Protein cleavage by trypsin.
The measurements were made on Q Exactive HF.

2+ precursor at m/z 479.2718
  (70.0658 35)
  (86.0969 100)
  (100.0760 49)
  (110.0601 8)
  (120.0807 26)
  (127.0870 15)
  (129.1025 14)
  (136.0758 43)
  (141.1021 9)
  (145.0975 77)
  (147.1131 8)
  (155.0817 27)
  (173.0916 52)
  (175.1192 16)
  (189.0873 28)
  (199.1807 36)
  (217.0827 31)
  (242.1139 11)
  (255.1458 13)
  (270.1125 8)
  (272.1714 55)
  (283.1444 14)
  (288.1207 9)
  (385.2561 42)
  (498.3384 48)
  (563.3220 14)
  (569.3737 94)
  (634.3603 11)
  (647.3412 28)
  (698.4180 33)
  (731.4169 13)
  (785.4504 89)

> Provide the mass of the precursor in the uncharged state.
The calculation (m/z − 1.00728) × 2 returns 956.529 Da.

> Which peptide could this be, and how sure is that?
ATSEALLPR
Estimated confidence: 0.99

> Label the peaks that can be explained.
{"Imm-P": 70.0658, "Imm-L/I": 86.0969, "a2": 145.0975, "b2-H2O": 155.0817, "b2": 173.0916, "y1": 175.1192, "TS internal": 189.0873, "SE internal": 217.0827, "b3-H2O": 242.1139, "y2-NH3": 255.1458, "y2": 272.1714, "SEA internal": 288.1207, "y3": 385.2561, "y4": 498.3384, "y5": 569.3737, "y6": 698.4180, "y7": 785.4504}